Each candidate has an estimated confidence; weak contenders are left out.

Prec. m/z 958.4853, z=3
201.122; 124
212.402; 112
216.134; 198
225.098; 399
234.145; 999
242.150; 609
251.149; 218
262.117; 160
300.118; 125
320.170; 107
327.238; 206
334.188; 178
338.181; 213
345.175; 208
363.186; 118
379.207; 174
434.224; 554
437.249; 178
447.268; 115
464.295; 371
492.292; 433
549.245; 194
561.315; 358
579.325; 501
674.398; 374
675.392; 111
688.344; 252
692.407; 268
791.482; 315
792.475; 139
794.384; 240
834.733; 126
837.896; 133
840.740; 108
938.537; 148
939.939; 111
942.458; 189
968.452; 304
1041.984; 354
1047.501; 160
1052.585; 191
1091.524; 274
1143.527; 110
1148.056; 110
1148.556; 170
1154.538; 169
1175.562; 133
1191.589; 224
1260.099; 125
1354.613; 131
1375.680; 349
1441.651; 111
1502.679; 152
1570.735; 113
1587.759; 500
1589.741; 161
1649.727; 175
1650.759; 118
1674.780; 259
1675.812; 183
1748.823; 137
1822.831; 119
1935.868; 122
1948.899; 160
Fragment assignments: none made
Matches: unassigned
Neutral mass: 2872.434 Da

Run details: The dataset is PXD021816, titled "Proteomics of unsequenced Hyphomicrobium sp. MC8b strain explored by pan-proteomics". Material from Hyphomicrobium sp. MC8b was analysed. Experimental condition: strain: MC8b; material: cells; medium: mineral minimal medium; time: exponential phase; genome: PRJEB40967. Digested with trypsin. Mass spectrometer: Q Exactive HF.